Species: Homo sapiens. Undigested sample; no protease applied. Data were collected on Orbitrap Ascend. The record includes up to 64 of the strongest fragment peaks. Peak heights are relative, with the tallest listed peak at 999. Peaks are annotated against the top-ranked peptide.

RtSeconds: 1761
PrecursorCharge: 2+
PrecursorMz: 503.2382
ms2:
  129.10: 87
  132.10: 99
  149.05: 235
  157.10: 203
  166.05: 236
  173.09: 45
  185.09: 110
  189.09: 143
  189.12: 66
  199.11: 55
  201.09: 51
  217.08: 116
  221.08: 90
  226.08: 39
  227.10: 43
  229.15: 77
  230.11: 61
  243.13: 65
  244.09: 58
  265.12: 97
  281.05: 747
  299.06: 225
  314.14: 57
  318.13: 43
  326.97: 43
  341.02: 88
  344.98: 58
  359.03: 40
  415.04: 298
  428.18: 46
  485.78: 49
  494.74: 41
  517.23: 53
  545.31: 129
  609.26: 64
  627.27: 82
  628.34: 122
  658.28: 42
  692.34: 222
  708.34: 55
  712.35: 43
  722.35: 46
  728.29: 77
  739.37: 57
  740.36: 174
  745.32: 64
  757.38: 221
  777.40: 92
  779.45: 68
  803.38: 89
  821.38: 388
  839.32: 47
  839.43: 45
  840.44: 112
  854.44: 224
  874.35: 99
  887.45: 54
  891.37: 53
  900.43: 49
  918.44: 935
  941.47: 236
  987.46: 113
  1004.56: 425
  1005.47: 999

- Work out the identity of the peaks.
  132.10  y1 +L
189.12  y2 +G
545.31  y5 +ERA
692.34  y6 +M[Oxidation]
821.38  y7 +E
918.44  y8 +P
185.09  b2 +SP
314.14  b3 +E
628.34  y6-CH4SO
757.38  y7-CH4SO
803.38  y7-H2O
854.44  y8-CH4SO
900.43  y8-H2O
157.10  a2
1005.47  precursor

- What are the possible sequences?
  SPEM[Oxidation]ERAGL
Reliability: 0.90
Could also be: SPEM[Oxidation]QERL (0.10)
More than one peptide fits the precursor and some of the fragments.

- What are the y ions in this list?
  y1, y2, y5, y6, y7 and y8.